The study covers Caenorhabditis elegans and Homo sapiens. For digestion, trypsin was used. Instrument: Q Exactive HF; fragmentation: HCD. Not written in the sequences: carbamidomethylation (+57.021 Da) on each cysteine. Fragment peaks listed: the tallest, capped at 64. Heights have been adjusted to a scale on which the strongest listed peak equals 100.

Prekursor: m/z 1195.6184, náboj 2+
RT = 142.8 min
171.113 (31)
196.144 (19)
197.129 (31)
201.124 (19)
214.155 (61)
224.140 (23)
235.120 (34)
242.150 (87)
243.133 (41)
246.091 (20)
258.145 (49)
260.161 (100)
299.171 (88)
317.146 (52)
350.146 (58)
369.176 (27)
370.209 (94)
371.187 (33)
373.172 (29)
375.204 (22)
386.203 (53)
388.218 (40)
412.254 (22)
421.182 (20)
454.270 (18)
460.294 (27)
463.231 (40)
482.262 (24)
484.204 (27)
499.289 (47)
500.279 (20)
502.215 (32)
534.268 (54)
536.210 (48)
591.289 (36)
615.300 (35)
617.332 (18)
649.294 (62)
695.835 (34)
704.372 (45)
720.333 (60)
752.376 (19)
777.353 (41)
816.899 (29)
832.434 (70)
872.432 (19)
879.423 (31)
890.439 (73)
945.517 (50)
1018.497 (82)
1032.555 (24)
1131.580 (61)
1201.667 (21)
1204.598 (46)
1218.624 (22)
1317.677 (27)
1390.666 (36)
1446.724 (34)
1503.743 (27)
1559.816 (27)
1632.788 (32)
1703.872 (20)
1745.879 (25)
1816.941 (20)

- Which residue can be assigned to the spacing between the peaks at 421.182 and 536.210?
  A gap of 115.028 fits aspartate (D), residue mass 115.027.

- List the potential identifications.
  ADPHDIAGLQISGDIELSGIQIQ
Estimated probability: 99%

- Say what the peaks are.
  260.161 [y2], 370.209 [y3-H2O], 299.171 [int(GLQ)], 242.150 [y2-H2O], 1018.497 [b10], 890.439 [b9], 649.294 [b6], 1131.580 [b11], 720.333 [b7], 350.146 [int(DPH)], 534.268 [int(PHDIA)], 386.203 [int(QISG)], 258.145 [int(ISG)], 536.210 [b5], 777.353 [b8], 243.133 [y2-NH3], 388.218 [y3], 463.231 [int(PHDI)], 591.289 [int(PHDIAG)], 1390.666 [b14], 695.835 [b14^2], 1632.788 [b16], 373.172 [int(ISGD)], 816.899 [b16^2], 1503.743 [b15], 1745.879 [b17], 1218.624 [b12], 412.254 [int(GLQI)], 421.182 [b4], 872.432 [b9-H2O], 752.376 [b15^2]

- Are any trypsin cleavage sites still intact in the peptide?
  Count: 0.

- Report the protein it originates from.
  32 kDa beta-galactoside-binding lectin (lec-1, P36573, Caenorhabditis elegans), residues 257 to 279.